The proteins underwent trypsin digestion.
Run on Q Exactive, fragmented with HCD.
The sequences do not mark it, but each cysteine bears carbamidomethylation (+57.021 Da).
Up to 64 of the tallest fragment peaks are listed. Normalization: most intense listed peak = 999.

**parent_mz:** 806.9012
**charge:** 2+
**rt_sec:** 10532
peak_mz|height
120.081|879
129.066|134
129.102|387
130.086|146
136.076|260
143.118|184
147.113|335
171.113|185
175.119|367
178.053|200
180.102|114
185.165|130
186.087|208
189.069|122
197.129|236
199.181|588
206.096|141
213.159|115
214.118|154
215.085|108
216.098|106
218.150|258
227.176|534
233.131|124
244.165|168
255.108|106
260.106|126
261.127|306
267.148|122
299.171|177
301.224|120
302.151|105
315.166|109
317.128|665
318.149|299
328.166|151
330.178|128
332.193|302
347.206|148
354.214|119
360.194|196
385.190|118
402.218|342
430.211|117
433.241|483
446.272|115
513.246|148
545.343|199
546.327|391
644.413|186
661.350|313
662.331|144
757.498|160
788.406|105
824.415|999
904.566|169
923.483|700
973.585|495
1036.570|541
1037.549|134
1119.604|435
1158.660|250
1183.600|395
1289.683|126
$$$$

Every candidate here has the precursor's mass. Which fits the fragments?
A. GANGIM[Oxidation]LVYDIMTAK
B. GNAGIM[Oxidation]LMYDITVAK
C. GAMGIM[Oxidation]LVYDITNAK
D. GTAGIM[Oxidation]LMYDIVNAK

Answer: C
Compare the matched b and y ions: 3 for A, 2 for B, 14 for C and 3 for D.

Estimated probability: 0.90
Peak assignments: 824.42 = y7, 923.48 = y8, 317.13 = b4, 1036.57 = y9, 433.24 = y4, 1119.60 = y10-CH4SO, 1183.60 = y10, 546.33 = y5, 129.10 = y1-H2O, 402.22 = a5, 147.11 = y1, 661.35 = y6, 332.19 = y3, 318.15 = internal GIM[Oxidation], 136.08 = Imm-Y, 218.15 = y2, 360.19 = internal M[Oxidation]LV, 513.25 = b6-CH4SO, 130.09 = y1-NH3, 129.07 = b2, 260.11 = b3, 430.21 = b5, 315.17 = y3-NH3, 302.15 = internal MGI